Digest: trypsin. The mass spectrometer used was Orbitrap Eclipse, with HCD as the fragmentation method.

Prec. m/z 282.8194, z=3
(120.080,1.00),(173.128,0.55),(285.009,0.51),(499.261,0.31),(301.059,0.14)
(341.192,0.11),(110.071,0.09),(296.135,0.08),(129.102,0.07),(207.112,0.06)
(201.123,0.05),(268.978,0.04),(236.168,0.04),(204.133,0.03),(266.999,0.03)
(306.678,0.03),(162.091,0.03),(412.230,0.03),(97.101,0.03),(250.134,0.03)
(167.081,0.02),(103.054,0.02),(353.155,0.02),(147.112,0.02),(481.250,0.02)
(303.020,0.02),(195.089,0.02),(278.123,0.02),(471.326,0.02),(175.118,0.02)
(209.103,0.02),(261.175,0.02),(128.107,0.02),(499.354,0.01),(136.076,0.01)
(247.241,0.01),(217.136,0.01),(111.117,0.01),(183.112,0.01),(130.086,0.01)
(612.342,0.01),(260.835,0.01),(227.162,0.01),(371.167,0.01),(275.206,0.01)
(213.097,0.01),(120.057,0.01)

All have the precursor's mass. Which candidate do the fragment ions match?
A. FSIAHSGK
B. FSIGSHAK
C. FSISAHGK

FSISAHGK, listed as C. Looking at matched b and y ions, we get 6 for A, 5 for B and 8 for C.

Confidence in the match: confident, 99%
Ions assigned: 110.071: imm(H); 120.080: imm(F); 129.102: y1-18; 130.086: y1-17; 147.112: y1; 173.128: SI-28 internal; 183.112: SI-18 internal; 195.089: HG internal; 201.123: SI internal; 204.133: y2; 207.112: a2; 209.103: AH internal; 250.134: y5^2; 278.123: SAH-18 internal; 296.135: SAH internal; 306.678: y6^2; 341.192: y3; 353.155: SAHG internal; 412.230: y4; 481.250: y5-18; 499.261: y5; 612.342: y6